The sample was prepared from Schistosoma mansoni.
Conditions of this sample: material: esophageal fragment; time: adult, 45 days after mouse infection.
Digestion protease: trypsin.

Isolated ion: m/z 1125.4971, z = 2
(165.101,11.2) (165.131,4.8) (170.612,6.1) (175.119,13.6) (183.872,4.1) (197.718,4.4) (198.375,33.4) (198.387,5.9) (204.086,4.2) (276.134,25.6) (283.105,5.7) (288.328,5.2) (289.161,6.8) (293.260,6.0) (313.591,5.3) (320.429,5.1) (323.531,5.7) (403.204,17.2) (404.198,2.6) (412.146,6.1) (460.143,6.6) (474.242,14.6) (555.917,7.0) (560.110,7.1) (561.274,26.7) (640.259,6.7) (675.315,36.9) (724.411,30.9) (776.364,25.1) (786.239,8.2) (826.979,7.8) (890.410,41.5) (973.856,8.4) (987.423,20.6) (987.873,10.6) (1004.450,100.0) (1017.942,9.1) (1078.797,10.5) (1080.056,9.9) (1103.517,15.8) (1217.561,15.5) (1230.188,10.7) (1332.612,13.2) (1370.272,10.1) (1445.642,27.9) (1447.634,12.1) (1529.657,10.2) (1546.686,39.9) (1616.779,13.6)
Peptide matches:
1) FQENGQTNNNVNNTNSANNR [very strong]
Modifications: none
Molecular formula: C87H136N34O37
Theoretical neutral mass: 2248.9806 Da
Bond coverage: 14 of 19
Ion assignments: 1004.450 is y9+, 890.410 is y8+, 1546.686 is y14+, 675.315 is y6+, 1445.642 is y13+, 561.274 is y5+, 276.134 is b2+, 776.364 is y7+, 987.423 is y9-NH3+, 403.204 is y3+, 1103.517 is y10+, 1217.561 is y11+, 474.242 is y4+, 175.119 is y1+, 1529.657 is y14-NH3+, 289.161 is y2+